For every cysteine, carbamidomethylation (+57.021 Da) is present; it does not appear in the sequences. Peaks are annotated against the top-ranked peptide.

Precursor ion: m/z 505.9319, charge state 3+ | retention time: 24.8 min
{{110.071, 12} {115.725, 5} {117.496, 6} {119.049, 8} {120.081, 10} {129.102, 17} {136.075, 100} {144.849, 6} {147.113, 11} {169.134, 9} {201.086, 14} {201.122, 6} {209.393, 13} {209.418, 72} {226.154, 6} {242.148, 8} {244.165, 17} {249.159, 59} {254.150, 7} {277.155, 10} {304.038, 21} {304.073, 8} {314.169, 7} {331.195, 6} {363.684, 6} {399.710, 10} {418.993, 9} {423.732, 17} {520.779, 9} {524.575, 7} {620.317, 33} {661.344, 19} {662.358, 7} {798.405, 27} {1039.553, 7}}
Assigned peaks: 110.071 is H immonium, 129.102 is y1-H2O, 136.075 is Y immonium, 147.113 is y1, 201.086 is int AE, 226.154 is y2-H2O, 242.148 is int LQ, 244.165 is y2, 249.159 is a2, 277.155 is b2, 314.169 is y3-NH3, 331.195 is y3, 399.710 is y8++, 620.317 is y12++, 661.344 is y7, 798.405 is y8, 1039.553 is y10
Top hit: YIAELQHSVGSSPK
Reliability: almost certain
Modified residues: none; Calculated mass: 1514.7729 Da; Mass error: +0.6 ppm; Explained intensity: 62%; Backbone bonds with an ion: 7 of 13

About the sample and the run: Species sampled: Toxoplasma gondii. The study characterizes a predicted protein phosphatase 2A complex (PP2A-2) and Daughter Cell Scaffold proteins needed for cytokinetic abscission in Toxoplasma gondii tachyzoites. Co-immunoprecipitation of epitope-tagged PP2A-A2 (myc) and PP2A-C2 (Ty) from conditional knockdown strains, with the parental DiCre strain as control, was analysed by mass spectrometry to find interacting partners, in one biological replicate; the soluble input fraction was also analysed. Parasite lysates immunoprecipitated with anti-Ty or anti-myc on protein A beads; iST kit (IP) or urea/trypsin in-solution digestion (input); nanoLC C18 90 min gradient, Q Exactive HF, data-dependent HCD. Protease for the digest: trypsin. MS instrument: Q Exactive HF.